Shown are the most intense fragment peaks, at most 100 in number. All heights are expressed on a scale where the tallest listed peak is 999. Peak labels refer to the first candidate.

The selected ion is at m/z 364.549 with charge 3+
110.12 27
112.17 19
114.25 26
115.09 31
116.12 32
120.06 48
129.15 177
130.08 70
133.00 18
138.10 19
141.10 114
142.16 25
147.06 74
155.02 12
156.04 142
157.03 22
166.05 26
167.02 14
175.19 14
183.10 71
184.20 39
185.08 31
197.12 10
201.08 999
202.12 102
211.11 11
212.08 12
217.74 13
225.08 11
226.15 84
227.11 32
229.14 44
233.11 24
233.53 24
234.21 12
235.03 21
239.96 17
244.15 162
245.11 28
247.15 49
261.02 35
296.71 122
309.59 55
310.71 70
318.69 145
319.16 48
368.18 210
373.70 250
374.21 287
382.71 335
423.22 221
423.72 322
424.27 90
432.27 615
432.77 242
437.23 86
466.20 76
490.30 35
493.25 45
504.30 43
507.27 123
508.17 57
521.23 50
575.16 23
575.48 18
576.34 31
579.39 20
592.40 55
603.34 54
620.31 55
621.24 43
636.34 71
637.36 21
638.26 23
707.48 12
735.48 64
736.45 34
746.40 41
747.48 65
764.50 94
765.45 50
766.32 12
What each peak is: [(147.06, "y1"), (244.15, "y2"), (764.50, "y6"), (382.71, "y6^2"), (432.27, "y7^2"), (229.14, "b2"), (735.48, "b6"), (368.18, "b6^2"), (129.15, "y1-H2O"), (226.15, "y2-H2O"), (201.08, "a2"), (736.45, "b6 iso1"), (765.45, "y6 iso1")]
Match: DIVGH(+57.02)RLPK
Est. probability: 85%
PTMs: carbamidomethylation on H5 | Monoisotopic mass: 1090.6247 Da | Share of listed intensity explained: 42% | Backbone bonds with an ion: 5 of 8 | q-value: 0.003 | Precursor neutral mass: 1090.625 Da | Residues the ladder does not order: D1-I2, G4-R6

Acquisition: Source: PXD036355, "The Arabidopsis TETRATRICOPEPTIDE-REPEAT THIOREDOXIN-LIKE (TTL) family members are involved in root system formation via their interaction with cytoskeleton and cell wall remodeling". Sample origin: Arabidopsis thaliana. Digest: trypsin. Analysis was carried out on Orbitrap Fusion. Low-resolution MS/MS; allow 0.5 m/z on fragment masses.